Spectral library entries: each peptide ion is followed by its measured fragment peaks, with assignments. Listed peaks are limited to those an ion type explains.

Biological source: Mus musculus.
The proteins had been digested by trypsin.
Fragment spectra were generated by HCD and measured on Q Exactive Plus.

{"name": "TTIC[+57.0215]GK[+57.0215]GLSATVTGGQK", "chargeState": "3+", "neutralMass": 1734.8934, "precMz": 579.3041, "Mz": [129.102,130.086,133.043,147.112,175.107,185.092,203.102,258.144,298.176,332.192,389.214,403.175,490.261,572.304,589.330,602.334,630.849,690.377,702.352,710.862,761.413,767.406,848.446,961.524,1018.551], "int": [73,91,14,41,60,39,48,25,19,16,45,12,100,27,42,19,19,56,17,66,35,34,61,13,56], "annotation": ["y1-H2O","y1-NH3","Imm-C(cam)","y1","a2","b2-H2O","b2","y2-NH3","b3-H2O","y3","y4","internal C[+57.0215]GK[+57.0215]","y5","y6-NH3","y6","y12++","y13++","y7","y14-NH3++","y14++","y8","y15++","y9","y10","y11"]}
ID confidence: 90%

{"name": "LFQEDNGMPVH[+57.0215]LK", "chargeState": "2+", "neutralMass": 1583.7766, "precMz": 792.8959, "Mz": [110.072,120.081,129.102,130.086,147.113,233.164,260.197,261.159,454.278,650.398,653.813,654.310,838.451,952.509,1067.531,1178.573,1196.564], "int": [66,97,72,38,75,61,23,31,40,100,21,31,21,29,36,23,34], "annotation": ["Imm-H","Imm-F","y1-H2O","y1-NH3","y1","a2","y2","b2","y3","y5","y11-H2O++","y11-NH3++","y7","y8","y9","y10-H2O","y10"]}
ID confidence: 90%

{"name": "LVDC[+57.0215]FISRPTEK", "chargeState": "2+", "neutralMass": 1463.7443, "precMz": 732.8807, "Mz": [120.081,129.102,130.086,133.043,147.113,173.128,185.164,201.123,213.159,276.064,328.185,423.133,456.246,474.255,569.291,626.801,630.354,676.337,717.387,830.474,977.541,991.495,1137.573,1252.597], "int": [18,25,16,11,24,68,100,44,34,17,20,12,11,22,25,40,10,17,68,47,36,14,33,84], "annotation": ["Imm-F","y1-H2O","y1-NH3","Imm-C(cam)","y1","internal IS-CO","a2","internal IS","b2","internal DC[+57.0215]","b3","internal DC[+57.0215]F","y4-H2O","y4","y9++","y10++","y5","y11++","y6","y7","y8","b8","y9","y10"]}
ID confidence: 99%

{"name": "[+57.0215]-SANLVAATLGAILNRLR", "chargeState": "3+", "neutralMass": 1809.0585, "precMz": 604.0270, "Mz": [143.081,143.117,158.091,171.112,175.118,186.086,188.102,198.086,200.138,216.097,228.133,242.149,244.128,288.202,302.145,313.114,327.201,330.139,343.197,443.222,456.790,513.334,541.319,563.854,599.373,634.890,654.400,684.425,740.966,767.492,789.478,789.977,797.987,824.997,833.507,838.515,895.541,912.573,1008.629,1025.649,1109.683,1180.711,1251.747], "int": [12,6,3,6,18,5,45,14,14,30,12,3,6,3,3,5,9,37,3,16,4,5,4,9,27,100,7,79,29,5,9,9,83,4,15,5,20,9,7,5,5,4,7], "annotation": ["internal AA","internal VA-CO","y1-NH3","internal VA","y1","internal AN","a2","b2-H2O","internal NL-CO","b2","internal NL","internal VAA","internal AAT","y2","a3","b3-NH3","internal NLV","b3","internal VAAT","b4","y8++","y9++","y4-NH3","y10++","y11++","y12++","y5-NH3","y13++","y14++","y6-NH3","y15-NH3++","y15-NH3++ isotope","y15++","y16-NH3++","y16++","y7-NH3","y8-NH3","y8","y9-NH3","y9","y10-NH3","y11-NH3","y12-NH3"]}
ID confidence: 90%